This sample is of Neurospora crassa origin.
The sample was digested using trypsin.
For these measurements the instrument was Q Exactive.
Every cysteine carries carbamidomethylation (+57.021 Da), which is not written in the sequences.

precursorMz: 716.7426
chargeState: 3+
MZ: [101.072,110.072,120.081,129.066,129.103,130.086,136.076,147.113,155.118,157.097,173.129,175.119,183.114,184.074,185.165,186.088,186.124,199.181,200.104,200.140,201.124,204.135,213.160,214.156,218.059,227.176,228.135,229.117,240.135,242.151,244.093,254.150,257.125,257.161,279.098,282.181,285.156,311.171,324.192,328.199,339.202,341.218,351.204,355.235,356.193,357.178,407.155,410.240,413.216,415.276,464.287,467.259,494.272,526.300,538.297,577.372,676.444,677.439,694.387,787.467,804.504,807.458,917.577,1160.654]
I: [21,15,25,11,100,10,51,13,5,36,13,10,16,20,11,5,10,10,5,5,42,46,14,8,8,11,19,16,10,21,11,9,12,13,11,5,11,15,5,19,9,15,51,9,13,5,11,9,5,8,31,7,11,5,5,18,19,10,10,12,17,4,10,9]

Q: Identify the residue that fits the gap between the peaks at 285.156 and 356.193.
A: Subtraction gives 71.037, which matches the residue mass of alanine (A) (71.037).

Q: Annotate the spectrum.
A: immonium Q 101.07, immonium F 120.08, int(AG) 129.07, a2 129.10, y1-NH3 130.09, immonium Y 136.08, y1 147.11, b2 157.10, int(LS-CO) 173.13, int(LS-H2O) 183.11, int(VL-CO) 185.17, int(GAG) 186.09, y2-H2O 186.12, int(LL-CO) 199.18, int(AGA) 200.10, a3 200.14, int(LS) 201.12, y2 204.14, int(VL) 213.16, int(QL-CO) 214.16, int(LL) 227.18, b3 228.14, int(QL) 242.15, int(DQ) 244.09, int(AGAG) 257.13, a4 257.16, int(YD) 279.10, b4 285.16, a5 328.20, int(LQV) 341.22, y3 351.20, b5 356.19, int(DQL) 357.18, int(YDQ) 407.16, b6 413.22, y4 464.29, b7-H2O 494.27, y5 577.37, y6 676.44, b9-H2O 694.39, y7-NH3 787.47, y7 804.50, y8 917.58

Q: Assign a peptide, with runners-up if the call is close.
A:
  GVAGAGVLSIYDQLQVLLFGK 0.99